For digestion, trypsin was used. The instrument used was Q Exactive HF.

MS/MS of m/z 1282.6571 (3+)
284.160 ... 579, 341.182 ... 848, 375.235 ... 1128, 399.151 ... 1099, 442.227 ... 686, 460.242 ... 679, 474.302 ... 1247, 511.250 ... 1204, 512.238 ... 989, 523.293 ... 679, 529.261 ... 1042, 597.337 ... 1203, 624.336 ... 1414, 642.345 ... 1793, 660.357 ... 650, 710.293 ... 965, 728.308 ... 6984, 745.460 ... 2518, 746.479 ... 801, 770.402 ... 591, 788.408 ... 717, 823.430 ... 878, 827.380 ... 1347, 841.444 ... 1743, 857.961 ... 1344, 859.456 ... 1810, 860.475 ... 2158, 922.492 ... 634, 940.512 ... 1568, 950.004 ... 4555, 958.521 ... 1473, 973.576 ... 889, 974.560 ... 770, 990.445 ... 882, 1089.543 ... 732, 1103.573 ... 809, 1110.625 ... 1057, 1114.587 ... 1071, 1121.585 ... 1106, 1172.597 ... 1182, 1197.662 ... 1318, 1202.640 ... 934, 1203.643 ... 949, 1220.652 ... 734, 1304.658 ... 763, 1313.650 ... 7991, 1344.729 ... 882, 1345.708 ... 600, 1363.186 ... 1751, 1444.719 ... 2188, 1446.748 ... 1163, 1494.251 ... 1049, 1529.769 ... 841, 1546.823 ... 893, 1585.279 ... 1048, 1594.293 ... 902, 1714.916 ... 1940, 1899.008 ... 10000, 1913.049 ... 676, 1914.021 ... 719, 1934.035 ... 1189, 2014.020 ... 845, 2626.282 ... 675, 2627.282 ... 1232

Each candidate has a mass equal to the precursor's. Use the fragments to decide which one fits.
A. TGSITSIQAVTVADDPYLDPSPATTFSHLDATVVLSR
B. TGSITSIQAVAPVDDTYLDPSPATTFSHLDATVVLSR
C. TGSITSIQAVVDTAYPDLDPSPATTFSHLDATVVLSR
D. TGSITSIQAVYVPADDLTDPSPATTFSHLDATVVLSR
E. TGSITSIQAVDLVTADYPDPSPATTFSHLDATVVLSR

D fits best. The number of matched b and y ions is 22 for A, 22 for B, 24 for C, 28 for D and 22 for E.

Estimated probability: 99%
Peak annotations: 341.182 [b4-H2O]; 375.235 [y3]; 399.151 [PADD internal]; 442.227 [b5-H2O]; 460.242 [b5]; 474.302 [y4]; 512.238 [PADDL internal]; 529.261 [b6-H2O]; 642.345 [b7-H2O]; 660.357 [b7]; 745.460 [y7]; 770.402 [b8-H2O]; 788.408 [b8]; 841.444 [b9-H2O]; 857.961 [y16^2]; 859.456 [b9]; 860.475 [y8]; 940.512 [b10-H2O]; 950.004 [y18^2]; 958.521 [b10]; 973.576 [y9]; 1103.573 [b11-H2O]; 1110.625 [y10]; 1114.587 [y21^2]; 1121.585 [b11]; 1197.662 [y11]; 1202.640 [b12-H2O]; 1203.643 [b12-NH3]; 1220.652 [b12]; 1304.658 [y25-H2O^2]; 1313.650 [y25^2]; 1344.729 [y12]; 1363.186 [y26^2]; 1444.719 [y27^2]; 1494.251 [y28^2]; 1529.769 [y29^2]; 1546.823 [y14]; 1585.279 [y30-NH3^2]; 1714.916 [y16]; 1899.008 [y18]; 2014.020 [y19]; 2626.282 [y25]; 2627.282 [y25 13C]